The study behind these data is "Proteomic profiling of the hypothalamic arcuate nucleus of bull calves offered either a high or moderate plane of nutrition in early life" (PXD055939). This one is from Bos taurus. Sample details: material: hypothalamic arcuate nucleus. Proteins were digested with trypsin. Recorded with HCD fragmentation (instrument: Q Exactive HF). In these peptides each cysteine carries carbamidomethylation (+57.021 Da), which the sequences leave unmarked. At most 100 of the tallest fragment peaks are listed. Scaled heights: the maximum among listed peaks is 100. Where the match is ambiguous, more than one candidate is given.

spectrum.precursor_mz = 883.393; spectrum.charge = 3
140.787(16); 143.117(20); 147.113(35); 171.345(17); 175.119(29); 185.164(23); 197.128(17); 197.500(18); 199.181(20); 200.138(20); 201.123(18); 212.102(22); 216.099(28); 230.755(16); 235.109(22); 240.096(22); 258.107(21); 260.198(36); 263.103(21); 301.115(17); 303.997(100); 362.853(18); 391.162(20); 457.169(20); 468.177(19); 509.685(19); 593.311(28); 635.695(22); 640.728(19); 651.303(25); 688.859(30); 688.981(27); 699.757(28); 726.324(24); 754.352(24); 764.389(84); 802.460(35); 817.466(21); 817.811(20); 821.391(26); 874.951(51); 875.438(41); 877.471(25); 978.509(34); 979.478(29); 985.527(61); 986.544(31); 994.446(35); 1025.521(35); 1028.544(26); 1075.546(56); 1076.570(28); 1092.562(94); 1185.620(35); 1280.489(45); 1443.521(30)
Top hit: DFQFGHM[Oxidation]DGNDYINTLLM[Oxidation]DELK
Chance of being right: 99%
PTMs: oxidation on M7 and oxidation on M18
Calculated monoisotopic mass: 2647.1571 Da
Share of listed intensity explained: 23%
Bond coverage: 9 of 21
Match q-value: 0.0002
Protein's organism: Bos taurus
Order not shown by the fragments: D1-F2, F4-Y12, N14-T15, M18-E20
Marked peaks:
y1	147.113
y2	260.198
y5	651.303
y6	764.389
y7	877.471
y9	1092.562
b2	263.103
b3	391.162
b12	1443.521
a2	235.109